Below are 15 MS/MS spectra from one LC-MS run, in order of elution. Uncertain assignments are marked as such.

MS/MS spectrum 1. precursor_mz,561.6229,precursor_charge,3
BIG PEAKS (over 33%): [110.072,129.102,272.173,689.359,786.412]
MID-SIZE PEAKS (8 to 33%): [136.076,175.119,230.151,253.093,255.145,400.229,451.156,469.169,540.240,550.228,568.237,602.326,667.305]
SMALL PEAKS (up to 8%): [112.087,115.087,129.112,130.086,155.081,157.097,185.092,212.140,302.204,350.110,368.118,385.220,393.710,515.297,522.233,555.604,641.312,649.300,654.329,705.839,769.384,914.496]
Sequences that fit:
1) HDDTVVTKPSSGVSPR selected as M+1 (confidence 99%)
Molecular formula: C70H116N22O26
Marked peaks: 175.12 -> y1 | 272.17 -> y2 | 515.30 -> y5 | 602.33 -> y6 | 689.36 -> y7 | 786.41 -> y8 | 393.71 -> y8²⁺ | 914.50 -> y9 | 253.09 -> b2 | 368.12 -> b3 | 469.17 -> b4 | 568.24 -> b5 | 667.31 -> b6 | 705.84 -> b14²⁺ | 255.15 -> y2-NH3 | 769.38 -> y8-NH3 | 350.11 -> b3-H2O | 451.16 -> b4-H2O | 550.23 -> b5-H2O | 649.30 -> b6-H2O | 540.24 -> a5 | 129.10 -> internal GV-CO | 157.10 -> internal GV | 185.09 -> internal PS | 212.14 -> internal TK-H2O | 230.15 -> internal TK | 110.07 -> immonium H | 112.09 -> immonium R-NH3 | 129.11 -> immonium R

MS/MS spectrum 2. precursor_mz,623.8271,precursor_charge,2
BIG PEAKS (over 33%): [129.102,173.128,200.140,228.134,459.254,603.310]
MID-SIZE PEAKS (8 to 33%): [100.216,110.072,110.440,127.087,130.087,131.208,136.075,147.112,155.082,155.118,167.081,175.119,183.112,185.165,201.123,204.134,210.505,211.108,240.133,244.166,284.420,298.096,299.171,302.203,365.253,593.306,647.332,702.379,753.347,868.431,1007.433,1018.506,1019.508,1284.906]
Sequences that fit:
1) NLASSAVGSPTGGK selected as M+1 (confidence 99%)
Molecular formula: C51H88N16O20
Marked peaks: 147.11 -> y1 | 204.13 -> y2 | 459.25 -> y5 | 603.31 -> y7 | 702.38 -> y8 | 1018.51 -> y12 | 228.13 -> b2 | 299.17 -> b3 | 129.10 -> y1-H2O | 130.09 -> y1-NH3 | 211.11 -> b2-NH3 | 200.14 -> a2 | 1019.51 -> y12 M+1

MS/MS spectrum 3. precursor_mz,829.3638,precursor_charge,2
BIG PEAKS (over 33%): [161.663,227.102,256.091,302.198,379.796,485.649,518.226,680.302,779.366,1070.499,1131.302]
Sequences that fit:
1) DTGSPEYQVAGM[+15.9949]TER selected as M+1 (confidence 60%)
2) other (confidence 40%)
Marked peaks: 680.30 -> y6 | 779.37 -> y7 | 1070.50 -> y9 | 256.09 -> b3-H2O | 518.23 -> internal PEYQ

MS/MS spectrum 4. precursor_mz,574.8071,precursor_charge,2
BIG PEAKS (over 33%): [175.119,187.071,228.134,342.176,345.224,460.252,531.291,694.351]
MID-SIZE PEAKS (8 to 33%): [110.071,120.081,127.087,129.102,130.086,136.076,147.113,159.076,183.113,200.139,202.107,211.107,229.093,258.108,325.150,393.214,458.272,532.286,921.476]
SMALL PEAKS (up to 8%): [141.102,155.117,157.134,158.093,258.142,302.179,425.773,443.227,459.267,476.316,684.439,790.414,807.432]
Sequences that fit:
1) LNNIYAN[+0.9840]GLR (confidence 98%)
Molecular formula: C50H81N15O16
Marked peaks: 175.12 -> y1 | 345.22 -> y3 | 460.25 -> y4 | 531.29 -> y5 | 694.35 -> y6 | 807.43 -> y7 | 921.48 -> y8 | 228.13 -> b2 | 342.18 -> b3 | 158.09 -> y1-NH3 | 443.23 -> y4-NH3 | 790.41 -> y7-NH3 | 211.11 -> b2-NH3 | 325.15 -> b3-NH3 | 200.14 -> a2 | 159.08 -> internal AN[+0.9840]-CO | 187.07 -> internal AN[+0.9840] | 229.09 -> internal NN | 136.08 -> immonium Y

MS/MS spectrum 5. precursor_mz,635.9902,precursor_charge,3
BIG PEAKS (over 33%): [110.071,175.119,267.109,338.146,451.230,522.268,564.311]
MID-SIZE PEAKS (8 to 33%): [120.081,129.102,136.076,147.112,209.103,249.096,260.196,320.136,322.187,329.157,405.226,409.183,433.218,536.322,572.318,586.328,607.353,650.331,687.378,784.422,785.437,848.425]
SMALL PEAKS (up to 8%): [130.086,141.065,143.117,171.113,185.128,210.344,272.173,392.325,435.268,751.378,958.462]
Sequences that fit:
1) VVYHDSVTGVPTGLAM[+15.9949]SR selected as M+1 (confidence 85%)
2) other (confidence 15%)
Molecular formula: C82H133N23O27S
Marked peaks: 175.12 -> y1 | 409.18 -> y3 | 650.33 -> y6 | 751.38 -> y7 | 848.43 -> y8 | 451.23 -> b8²⁺ | 958.46 -> b9 | 586.33 -> y6-CH4SO | 687.38 -> y7-CH4SO | 110.07 -> immonium H | 136.08 -> immonium Y

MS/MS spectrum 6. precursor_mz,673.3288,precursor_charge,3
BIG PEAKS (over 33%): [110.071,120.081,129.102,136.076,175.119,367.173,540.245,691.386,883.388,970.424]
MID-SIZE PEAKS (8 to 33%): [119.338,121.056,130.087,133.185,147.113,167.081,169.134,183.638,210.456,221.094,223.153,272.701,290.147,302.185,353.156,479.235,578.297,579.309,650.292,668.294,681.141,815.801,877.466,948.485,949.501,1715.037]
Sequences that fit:
1) GANVHVIADAVSSQQSYDR selected as M+1 (confidence 99%)
Molecular formula: C84H133N27O31
Marked peaks: 175.12 -> y1 | 290.15 -> y2 | 540.25 -> y4 | 668.29 -> y5 | 883.39 -> y7 | 970.42 -> y8 | 479.24 -> b5 | 578.30 -> b6 | 691.39 -> b7 | 877.47 -> b9 | 948.49 -> b10 | 650.29 -> y5-H2O | 110.07 -> immonium H | 136.08 -> immonium Y

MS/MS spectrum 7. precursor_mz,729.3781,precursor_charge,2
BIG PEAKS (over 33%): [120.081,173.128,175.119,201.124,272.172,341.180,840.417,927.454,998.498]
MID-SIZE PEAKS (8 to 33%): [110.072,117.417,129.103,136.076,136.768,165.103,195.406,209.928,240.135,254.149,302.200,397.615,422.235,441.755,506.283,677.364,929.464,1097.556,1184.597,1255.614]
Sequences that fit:
1) SLASVASYSSASVAR selected as M+2 (confidence 99%)
Molecular formula: C61H102N18O23
Marked peaks: 175.12 -> y1 | 677.36 -> y7 | 840.42 -> y8 | 927.45 -> y9 | 998.50 -> y10 | 1097.56 -> y11 | 1184.60 -> y12 | 1255.61 -> y13 | 201.12 -> b2 | 254.15 -> b3-H2O | 341.18 -> b4-H2O | 173.13 -> a2 | 136.08 -> immonium Y

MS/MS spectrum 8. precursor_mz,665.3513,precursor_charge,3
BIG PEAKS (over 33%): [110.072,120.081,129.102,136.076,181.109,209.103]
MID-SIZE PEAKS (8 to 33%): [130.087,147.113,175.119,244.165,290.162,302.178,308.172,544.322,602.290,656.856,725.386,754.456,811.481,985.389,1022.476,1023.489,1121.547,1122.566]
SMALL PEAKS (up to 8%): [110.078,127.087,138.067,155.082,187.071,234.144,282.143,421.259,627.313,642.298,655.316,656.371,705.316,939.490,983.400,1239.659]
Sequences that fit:
1) EGINPDKEGEIGPIQQIR selected as M+1 (confidence 90%)
Molecular formula: C85H141N25O30
Marked peaks: 175.12 -> y1 | 544.32 -> y4 | 754.46 -> y6 | 811.48 -> y7 | 1239.66 -> y11 | 187.07 -> b2 | 282.14 -> b3-H2O

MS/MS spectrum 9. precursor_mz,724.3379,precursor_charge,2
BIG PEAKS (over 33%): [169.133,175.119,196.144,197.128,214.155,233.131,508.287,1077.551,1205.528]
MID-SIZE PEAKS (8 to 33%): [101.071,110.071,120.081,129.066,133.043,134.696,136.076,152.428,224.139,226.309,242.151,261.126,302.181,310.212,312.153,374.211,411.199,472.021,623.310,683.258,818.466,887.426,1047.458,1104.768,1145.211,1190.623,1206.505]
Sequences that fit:
1) QISAC[+57.0215]YTDFSVR selected as M+1 (confidence 99%)
Molecular formula: C62H95N17O21S
Marked peaks: 175.12 -> y1 | 508.29 -> y4 | 623.31 -> y5 | 887.43 -> y7 | 1047.46 -> y8 | 1205.53 -> y10 | 242.15 -> b2 | 224.14 -> b2-H2O | 312.15 -> b3-NH3 | 101.07 -> a1 | 214.16 -> a2 | 120.08 -> immonium F | 133.04 -> immonium C(cam) | 136.08 -> immonium Y

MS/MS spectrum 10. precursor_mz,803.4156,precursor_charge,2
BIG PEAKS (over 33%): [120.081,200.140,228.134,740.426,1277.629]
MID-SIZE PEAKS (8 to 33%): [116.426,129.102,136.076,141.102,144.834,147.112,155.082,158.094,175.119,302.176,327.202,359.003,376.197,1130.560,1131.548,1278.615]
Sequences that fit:
1) NIVFGANVVNAENSR selected as M+2 (confidence 90%)
Molecular formula: C68H110N22O23
Marked peaks: 175.12 -> y1 | 376.20 -> y3 | 1130.56 -> y11 | 1277.63 -> y12 | 228.13 -> b2 | 327.20 -> b3 | 158.09 -> y1-NH3 | 200.14 -> a2 | 120.08 -> immonium F

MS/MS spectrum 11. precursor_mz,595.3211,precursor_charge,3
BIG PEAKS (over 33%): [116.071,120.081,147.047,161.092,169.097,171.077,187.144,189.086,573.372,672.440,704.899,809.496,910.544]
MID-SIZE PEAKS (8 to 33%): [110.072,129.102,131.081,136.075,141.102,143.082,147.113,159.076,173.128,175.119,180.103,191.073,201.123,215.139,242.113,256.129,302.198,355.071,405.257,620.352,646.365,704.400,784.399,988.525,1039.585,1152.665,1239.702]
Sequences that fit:
1) TSADPASLETHVALLTR selected as M+2 (confidence 99%)
Molecular formula: C76H128N22O27
Marked peaks: 175.12 -> y1 | 573.37 -> y5 | 672.44 -> y6 | 809.50 -> y7 | 405.26 -> y7²⁺ | 910.54 -> y8 | 1039.59 -> y9 | 1152.67 -> y10 | 1239.70 -> y11 | 620.35 -> y11²⁺ | 704.40 -> y13²⁺ | 189.09 -> b2 | 171.08 -> b2-H2O | 242.11 -> b3-H2O | 161.09 -> a2 | 131.08 -> internal SA-CO | 141.10 -> internal PA-CO | 159.08 -> internal SA | 169.10 -> internal PA | 173.13 -> internal SL-CO | 187.14 -> internal LT-CO | 201.12 -> internal SL | 215.14 -> internal LT | 256.13 -> internal PAS | 110.07 -> immonium H | 704.90 -> y13²⁺ M+1

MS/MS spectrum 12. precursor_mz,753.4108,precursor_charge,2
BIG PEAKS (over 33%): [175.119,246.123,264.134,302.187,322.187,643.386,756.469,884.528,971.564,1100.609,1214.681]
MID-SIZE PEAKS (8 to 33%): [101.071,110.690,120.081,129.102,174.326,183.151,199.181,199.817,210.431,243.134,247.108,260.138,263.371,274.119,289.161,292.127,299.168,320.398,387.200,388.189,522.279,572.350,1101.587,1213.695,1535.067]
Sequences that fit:
1) QYLESQLAVALGGR selected as M+1 (confidence 99%)
Molecular formula: C66H109N19O21
Marked peaks: 175.12 -> y1 | 289.16 -> y3 | 572.35 -> y6 | 643.39 -> y7 | 756.47 -> y8 | 884.53 -> y9 | 971.56 -> y10 | 1100.61 -> y11 | 1213.70 -> y12 | 292.13 -> b2 | 274.12 -> b2-H2O | 387.20 -> b3-H2O | 388.19 -> b3-NH3 | 101.07 -> a1 | 264.13 -> a2 | 243.13 -> internal LE | 299.17 -> internal ALGG

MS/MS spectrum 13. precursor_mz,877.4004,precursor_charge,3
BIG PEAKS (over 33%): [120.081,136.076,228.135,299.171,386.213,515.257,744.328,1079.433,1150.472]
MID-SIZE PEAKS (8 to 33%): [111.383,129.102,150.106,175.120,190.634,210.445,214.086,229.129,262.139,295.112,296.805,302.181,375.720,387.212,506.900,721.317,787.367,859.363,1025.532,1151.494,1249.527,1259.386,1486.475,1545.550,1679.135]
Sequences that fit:
1) INAVTGTTYYFM[+15.9949]VAGYDNDEPGGR selected as M+3 (confidence 90%)
Molecular formula: C115H167N29O40S
Marked peaks: 175.12 -> y1 | 386.21 -> y4 | 515.26 -> y5 | 744.33 -> y7 | 859.36 -> y8 | 1079.43 -> y10 | 1150.47 -> y11 | 1249.53 -> y12 | 228.14 -> b2 | 299.17 -> b3 | 295.11 -> internal FM[+15.9949] | 120.08 -> immonium F | 136.08 -> immonium Y

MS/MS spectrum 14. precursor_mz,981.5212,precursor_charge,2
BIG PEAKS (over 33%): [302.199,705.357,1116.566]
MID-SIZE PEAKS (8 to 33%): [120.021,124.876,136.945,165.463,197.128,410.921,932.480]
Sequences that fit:
1) LSTTQLSLPSGAVSDWGIK selected as M+2 (confidence 50%)
2) LSTTQ[+0.9840]LSLPSGAVSDWGIK selected as M+1 (confidence 5%)
3) other (confidence 45%)
Either deamidation, or the instrument picked a heavier isotope.
Marked peaks (first sequence): 705.36 -> y6 | 932.48 -> y9 | 1116.57 -> y11

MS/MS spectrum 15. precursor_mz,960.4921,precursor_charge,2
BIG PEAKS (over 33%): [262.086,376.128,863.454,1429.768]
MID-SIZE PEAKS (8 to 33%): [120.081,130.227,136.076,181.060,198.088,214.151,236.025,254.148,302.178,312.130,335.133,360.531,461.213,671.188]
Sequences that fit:
1) NM[+15.9949]NLPGVVVDLPTFTER selected as M+2 (confidence 70%)
2) other (confidence 30%)
Marked peaks: 863.45 -> y7 | 1429.77 -> y13 | 262.09 -> b2 | 376.13 -> b3 | 198.09 -> b2-CH4SO | 312.13 -> b3-CH4SO | 254.15 -> internal PGV | 120.08 -> immonium F

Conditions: The specimen is from Phaeodactylum tricornutum. The study provides a reference proteome of the model diatom Phaeodactylum tricornutum under nitrogen shortage. Cells were grown for 7 days in triplicate flasks in nitrogen-rich (10N10P) or nitrate-free (00N10P) artificial seawater medium, and proteomes were compared by label-free quantitative proteomics. Conditions of this sample: strain: Pt1 CCMP2561; material: cells; time: 7 days. The protein sample was treated with trypsin for digestion. Precursors were fragmented using HCD; instrument: Q Exactive HF.